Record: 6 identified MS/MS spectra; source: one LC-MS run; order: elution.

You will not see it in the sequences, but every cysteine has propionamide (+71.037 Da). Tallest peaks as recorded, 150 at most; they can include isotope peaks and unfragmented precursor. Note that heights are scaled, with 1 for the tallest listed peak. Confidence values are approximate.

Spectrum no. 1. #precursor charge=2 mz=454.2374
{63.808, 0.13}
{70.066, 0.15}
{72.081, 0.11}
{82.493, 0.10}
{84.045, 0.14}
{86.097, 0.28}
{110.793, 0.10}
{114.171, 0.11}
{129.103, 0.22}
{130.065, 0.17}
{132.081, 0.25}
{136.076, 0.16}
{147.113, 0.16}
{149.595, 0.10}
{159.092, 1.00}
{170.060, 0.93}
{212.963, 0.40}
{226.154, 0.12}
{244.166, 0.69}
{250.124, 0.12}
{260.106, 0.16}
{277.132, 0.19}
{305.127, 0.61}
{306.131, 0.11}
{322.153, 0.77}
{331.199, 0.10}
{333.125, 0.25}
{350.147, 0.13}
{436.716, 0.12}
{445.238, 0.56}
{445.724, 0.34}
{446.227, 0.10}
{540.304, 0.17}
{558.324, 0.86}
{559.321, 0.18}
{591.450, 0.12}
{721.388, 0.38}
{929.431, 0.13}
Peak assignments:
immonium P: 70.066
immonium L/I: 86.097
y1-H2O: 129.103
immonium Y: 136.076
y1: 147.113
immonium W: 159.092
y2-H2O: 226.154
y2: 244.166
a2: 322.153
y3: 331.199
b2: 350.147
y5: 445.238
precursor-NH3^2+: 445.724
precursor-NH3^2+ iso1: 446.227
y6: 558.324
y7: 721.388
Candidates: {"WYLGGSPK": "almost certain"}
Formula: C44H62N10O11; Matched intensity: 56%; Bonds covered: 6 of 7; Protein match: FXYD domain-containing ion transport regulator (FXYD2, A6QLN3); Species: Bos taurus; Precursor neutral mass: 906.460 Da

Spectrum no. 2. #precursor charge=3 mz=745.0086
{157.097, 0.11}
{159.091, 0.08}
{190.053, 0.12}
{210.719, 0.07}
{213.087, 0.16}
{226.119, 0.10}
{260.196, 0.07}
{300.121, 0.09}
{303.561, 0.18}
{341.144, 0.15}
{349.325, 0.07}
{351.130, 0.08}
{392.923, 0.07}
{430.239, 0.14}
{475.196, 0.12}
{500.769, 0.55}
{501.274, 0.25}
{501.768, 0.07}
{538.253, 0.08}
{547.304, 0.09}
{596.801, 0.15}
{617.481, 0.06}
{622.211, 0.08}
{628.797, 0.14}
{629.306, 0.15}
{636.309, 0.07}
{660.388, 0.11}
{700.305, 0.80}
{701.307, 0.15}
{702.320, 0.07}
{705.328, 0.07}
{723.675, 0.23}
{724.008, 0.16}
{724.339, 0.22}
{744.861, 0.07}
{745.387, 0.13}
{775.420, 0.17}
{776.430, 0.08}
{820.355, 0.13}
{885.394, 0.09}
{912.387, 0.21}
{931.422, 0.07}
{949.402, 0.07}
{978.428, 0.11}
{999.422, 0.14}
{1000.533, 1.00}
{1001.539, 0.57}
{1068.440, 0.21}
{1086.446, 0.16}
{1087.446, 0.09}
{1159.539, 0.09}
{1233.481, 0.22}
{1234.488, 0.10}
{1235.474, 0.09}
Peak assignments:
b1: 190.053
int(PD): 213.087
int(PQ): 226.119
y2: 260.196
int(PDS): 300.121
int(QPD): 341.144
b3: 475.196
y9^2+: 500.769
y9^2+ iso1: 501.274
y5: 547.304
b5-CH4SO: 636.309
y6: 660.388
b5: 700.305
b5 iso1: 701.307
precursor-CH4SO^3+: 723.675
precursor-CH4SO^3+ iso1: 724.008
precursor-CH4SO^3+ iso2: 724.339
y7: 775.420
y7 iso1: 776.430
b7: 912.387
b8: 999.422
y9: 1000.533
y9 iso1: 1001.539
b9-H2O: 1068.440
b9: 1086.446
b9 iso1: 1087.446
b10: 1233.481
b10 iso1: 1234.488
Candidates: {"[Acetyl]-M[Oxidation]ERPQPDSSM[Oxidation]PQDLSEALK": "almost certain"}
Formula: C91H149N25O36S2; Matched intensity: 72%; Bonds covered: 11 of 18; Protein match: Heme oxygenase 1 (HMOX1, Q5E9F2); Species: Bos taurus; Precursor neutral mass: 2232.004 Da
Further peaks fit a co-eluting peptide: SPWSNKYDPPLEDGAM[Oxidation]PSAR (3+), giving y4 430.239, y8 820.355, y9 949.402, b8 978.428, y11 1159.539

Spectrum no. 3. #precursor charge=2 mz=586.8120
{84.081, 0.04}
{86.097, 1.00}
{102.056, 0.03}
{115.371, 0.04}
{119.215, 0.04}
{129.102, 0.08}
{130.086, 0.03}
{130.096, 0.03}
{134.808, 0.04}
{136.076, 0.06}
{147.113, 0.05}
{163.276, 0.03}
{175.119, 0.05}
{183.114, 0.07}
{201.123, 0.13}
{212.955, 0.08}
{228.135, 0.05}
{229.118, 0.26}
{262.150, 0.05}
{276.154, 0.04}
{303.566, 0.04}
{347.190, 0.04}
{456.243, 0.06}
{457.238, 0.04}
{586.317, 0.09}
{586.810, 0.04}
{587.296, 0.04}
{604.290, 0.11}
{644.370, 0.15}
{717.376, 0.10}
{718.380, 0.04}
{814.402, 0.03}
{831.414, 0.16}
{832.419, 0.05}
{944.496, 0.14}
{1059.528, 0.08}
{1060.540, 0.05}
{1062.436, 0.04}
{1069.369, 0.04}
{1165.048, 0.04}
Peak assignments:
immonium K-NH3: 84.081
immonium L/I: 86.097
immonium E: 102.056
y1-H2O: 129.102
y1-NH3: 130.086
y1: 147.113
a2: 201.123
int(LN): 228.135
b2: 229.118
y2: 276.154
y3: 347.190
b4: 456.243
y4-H2O: 457.238
precursor^2+: 586.810
y5: 604.290
y6: 717.376
y6 iso1: 718.380
y7: 831.414
y7 iso1: 832.419
y8: 944.496
y9: 1059.528
y9 iso1: 1060.540
Candidates: {"IDLNLEQAEK": "almost certain"}
Formula: C50H85N13O19; Matched intensity: 74%; Bonds covered: 8 of 9; Protein match: Family with sequence similarity 98 member B (FAM98B, A0AAA9T5P2); Species: Bos taurus; Precursor neutral mass: 1171.609 Da

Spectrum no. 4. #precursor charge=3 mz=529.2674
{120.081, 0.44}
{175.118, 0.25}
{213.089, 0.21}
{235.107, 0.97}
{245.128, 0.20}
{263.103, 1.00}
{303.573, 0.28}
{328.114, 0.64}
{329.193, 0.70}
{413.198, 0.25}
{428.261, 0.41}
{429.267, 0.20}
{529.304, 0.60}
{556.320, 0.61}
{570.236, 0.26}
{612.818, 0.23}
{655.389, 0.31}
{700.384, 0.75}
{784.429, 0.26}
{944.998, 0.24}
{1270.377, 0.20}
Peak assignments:
immonium F: 120.081
y1: 175.118
a2: 235.107
b2: 263.103
int(PDD): 328.114
y3: 329.193
y4: 428.261
y4 iso1: 429.267
y5: 556.320
int(PDDLE): 570.236
y11^2+: 612.818
y6: 655.389
y7: 784.429
Candidates: {"DFVPDDLEVQVPGR": "almost certain"}
Formula: C70H108N18O24; Matched intensity: 70%; Bonds covered: 8 of 13; Protein match: Dehydrogenase/reductase SDR family member 12 (DHRS12, A6QP05); Species: Bos taurus; Precursor neutral mass: 1584.780 Da

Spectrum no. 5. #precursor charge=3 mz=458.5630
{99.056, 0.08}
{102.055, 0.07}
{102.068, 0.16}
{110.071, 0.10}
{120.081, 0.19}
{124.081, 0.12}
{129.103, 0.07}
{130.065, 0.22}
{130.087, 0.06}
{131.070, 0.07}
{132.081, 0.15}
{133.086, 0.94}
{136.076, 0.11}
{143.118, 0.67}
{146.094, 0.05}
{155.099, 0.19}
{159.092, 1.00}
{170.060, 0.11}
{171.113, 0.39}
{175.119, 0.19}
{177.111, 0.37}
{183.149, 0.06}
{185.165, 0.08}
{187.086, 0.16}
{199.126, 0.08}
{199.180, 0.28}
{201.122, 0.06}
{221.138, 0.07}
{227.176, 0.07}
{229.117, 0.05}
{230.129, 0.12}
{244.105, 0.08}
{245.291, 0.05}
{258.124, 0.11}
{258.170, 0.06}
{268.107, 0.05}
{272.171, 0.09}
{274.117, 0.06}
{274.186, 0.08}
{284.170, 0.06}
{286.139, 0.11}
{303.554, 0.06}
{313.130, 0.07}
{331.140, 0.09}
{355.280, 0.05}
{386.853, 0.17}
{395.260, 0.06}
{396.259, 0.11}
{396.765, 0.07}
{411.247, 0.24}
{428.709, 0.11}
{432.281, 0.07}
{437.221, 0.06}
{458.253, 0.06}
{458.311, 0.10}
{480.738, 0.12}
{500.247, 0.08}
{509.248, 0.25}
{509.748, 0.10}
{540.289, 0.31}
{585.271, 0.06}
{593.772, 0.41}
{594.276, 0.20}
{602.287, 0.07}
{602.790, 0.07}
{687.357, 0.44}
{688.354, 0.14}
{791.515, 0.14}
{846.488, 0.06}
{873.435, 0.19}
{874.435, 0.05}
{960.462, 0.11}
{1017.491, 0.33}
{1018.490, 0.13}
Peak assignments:
immonium E: 102.055
immonium H: 110.071
immonium F: 120.081
a2: 143.118
immonium W: 159.092
b2: 171.113
y1: 175.119
int(AW-CO): 230.129
int(AW): 258.124
int(SW): 274.117
y2: 274.186
int(WGS-H2O): 313.130
int(WGS): 331.140
y3: 411.247
y6-NH3^2+: 428.709
y6^2+: 437.221
y7^2+: 480.738
y8-H2O^2+: 500.247
y8^2+: 509.248
y8^2+ iso1: 509.748
y4: 540.289
y9-NH3^2+: 593.772
y9-NH3^2+ iso1: 594.276
y9^2+: 602.287
y9^2+ iso1: 602.790
y5: 687.357
y5 iso1: 688.354
y6: 873.435
y6 iso1: 874.435
y7: 960.462
y8: 1017.491
y8 iso1: 1018.490
Candidates: {"VAWGSWFEHVR": "almost certain"}
Formula: C66H88N18O15; Matched intensity: 56%; Bonds covered: 9 of 10; Protein match: Sulfotransferase (SULT1C2, A0ABI0NTS0); Species: Bos taurus; Precursor neutral mass: 1372.667 Da

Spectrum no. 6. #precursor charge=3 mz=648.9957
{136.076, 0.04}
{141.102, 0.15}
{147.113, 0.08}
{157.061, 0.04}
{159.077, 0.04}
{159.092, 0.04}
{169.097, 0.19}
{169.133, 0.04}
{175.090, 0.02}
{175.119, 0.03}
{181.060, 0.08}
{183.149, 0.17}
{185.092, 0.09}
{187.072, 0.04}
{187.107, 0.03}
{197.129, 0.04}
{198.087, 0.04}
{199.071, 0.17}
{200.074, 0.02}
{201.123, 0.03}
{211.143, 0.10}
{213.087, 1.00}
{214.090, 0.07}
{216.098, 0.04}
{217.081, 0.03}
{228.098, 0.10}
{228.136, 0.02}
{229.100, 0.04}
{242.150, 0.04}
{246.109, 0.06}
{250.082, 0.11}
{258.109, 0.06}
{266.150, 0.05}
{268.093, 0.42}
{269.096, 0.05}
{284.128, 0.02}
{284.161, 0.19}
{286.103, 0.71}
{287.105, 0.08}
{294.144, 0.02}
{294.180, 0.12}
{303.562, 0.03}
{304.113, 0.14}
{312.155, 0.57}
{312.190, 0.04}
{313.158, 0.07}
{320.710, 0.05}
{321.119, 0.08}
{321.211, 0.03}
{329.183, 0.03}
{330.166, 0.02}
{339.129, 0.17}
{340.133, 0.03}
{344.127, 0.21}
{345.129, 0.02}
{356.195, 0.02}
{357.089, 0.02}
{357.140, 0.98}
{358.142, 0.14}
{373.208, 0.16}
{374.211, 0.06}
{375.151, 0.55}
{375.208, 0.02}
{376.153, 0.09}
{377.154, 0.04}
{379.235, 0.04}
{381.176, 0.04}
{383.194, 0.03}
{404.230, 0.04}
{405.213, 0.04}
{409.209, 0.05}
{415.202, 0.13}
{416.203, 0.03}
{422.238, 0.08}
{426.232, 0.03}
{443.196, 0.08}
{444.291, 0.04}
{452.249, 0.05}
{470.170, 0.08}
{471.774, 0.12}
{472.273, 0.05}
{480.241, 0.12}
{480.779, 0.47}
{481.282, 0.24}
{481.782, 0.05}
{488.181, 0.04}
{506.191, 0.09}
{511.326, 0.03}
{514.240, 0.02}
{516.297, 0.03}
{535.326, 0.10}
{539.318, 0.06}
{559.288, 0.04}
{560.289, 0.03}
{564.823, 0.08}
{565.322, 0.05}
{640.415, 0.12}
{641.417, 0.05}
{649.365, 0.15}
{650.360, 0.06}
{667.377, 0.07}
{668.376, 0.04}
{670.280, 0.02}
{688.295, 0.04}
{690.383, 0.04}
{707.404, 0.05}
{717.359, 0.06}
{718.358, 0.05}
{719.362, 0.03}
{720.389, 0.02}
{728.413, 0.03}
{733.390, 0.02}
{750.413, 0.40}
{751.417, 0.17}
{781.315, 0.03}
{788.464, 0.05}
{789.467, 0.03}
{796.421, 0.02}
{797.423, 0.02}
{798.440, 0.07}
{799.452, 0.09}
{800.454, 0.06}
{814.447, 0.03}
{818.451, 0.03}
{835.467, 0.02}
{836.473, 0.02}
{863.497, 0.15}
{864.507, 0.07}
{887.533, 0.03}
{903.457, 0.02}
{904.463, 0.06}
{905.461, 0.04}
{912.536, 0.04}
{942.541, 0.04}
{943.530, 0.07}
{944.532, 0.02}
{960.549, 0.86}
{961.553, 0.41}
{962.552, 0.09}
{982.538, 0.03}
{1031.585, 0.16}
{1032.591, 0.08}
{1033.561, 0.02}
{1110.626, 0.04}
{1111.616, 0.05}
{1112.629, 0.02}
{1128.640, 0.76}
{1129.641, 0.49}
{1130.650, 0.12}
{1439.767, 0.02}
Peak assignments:
int(PA-CO): 141.102
y1: 147.113
int(SA): 159.077
int(PA): 169.097
int(VP-CO): 169.133
int(PL-CO): 183.149
int(PD-CO): 185.092
int(VP): 197.129
int(TN-H2O): 198.087
b2-H2O: 199.071
b2-H2O iso1: 200.074
int(PL): 211.143
int(PD): 213.087
int(PD) iso1: 214.090
int(TN): 216.098
b2: 217.081
int(SSA-H2O): 228.098
int(NL): 228.136
int(MP): 229.100
int(LQ): 242.150
int(SSA): 246.109
int(PAP): 266.150
b3-H2O: 286.103
b3-H2O iso1: 287.105
y2: 294.180
b3: 304.113
int(PDV): 312.155
int(PLT): 312.190
int(PDV) iso1: 313.158
int(LTN): 329.183
int(MPD): 344.127
int(MPD) iso1: 345.129
int(NLQ): 356.195
b4-H2O: 357.140
b4-H2O iso1: 358.142
b4: 375.151
b4 iso1: 376.153
b4 iso2: 377.154
int(PAPL): 379.235
int(DVPA): 383.194
y3-H2O: 404.230
y3-NH3: 405.213
int(PDVP): 409.209
y3: 422.238
int(PLTN): 426.232
int(MPDV): 443.196
y8-H2O^2+: 471.774
y8-H2O^2+ iso1: 472.273
y8^2+: 480.779
y8^2+ iso1: 481.282
y8^2+ iso2: 481.782
b5-H2O: 488.181
b5: 506.191
y9^2+: 516.297
y4: 535.326
int(PLTNL): 539.318
y10^2+: 564.823
y10^2+ iso1: 565.322
int(PLTNLQ): 667.377
int(PLTNLQ) iso1: 668.376
y6-NH3: 733.390
y6: 750.413
y6 iso1: 751.417
y7: 863.497
y7 iso1: 864.507
y8-H2O: 942.541
y8-NH3: 943.530
y8-NH3 iso1: 944.532
y8: 960.549
y8 iso1: 961.553
y8 iso2: 962.552
y9: 1031.585
y9 iso1: 1032.591
y10-H2O: 1110.626
y10-NH3: 1111.616
y10: 1128.640
y10 iso1: 1129.641
y10 iso2: 1130.650
Candidates: {"[Acetyl]-SSSAMPDVPAPLTNLQFK": "almost certain"}
Formula: C86H137N21O28S; Matched intensity: 76%; Bonds covered: 13 of 17; Protein match: Aldehyde dehydrogenase 1A1 (ALDH1A1, P48644); Species: Bos taurus; Precursor neutral mass: 1943.965 Da
Further peaks fit a co-eluting peptide: KLAEWVAIQSVSAWPEK (3+), giving y3 373.208, y4 559.288, y6 717.359, y8 903.457

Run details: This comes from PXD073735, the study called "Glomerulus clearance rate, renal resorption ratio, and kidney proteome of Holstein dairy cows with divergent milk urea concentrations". Species: Bos taurus. Sample conditions: strain: German Holstein; material: kidney cortex and medulla; medium: total mixed ration, 15% crude protein. The protease here was trypsin. These spectra were measured on Q Exactive HF.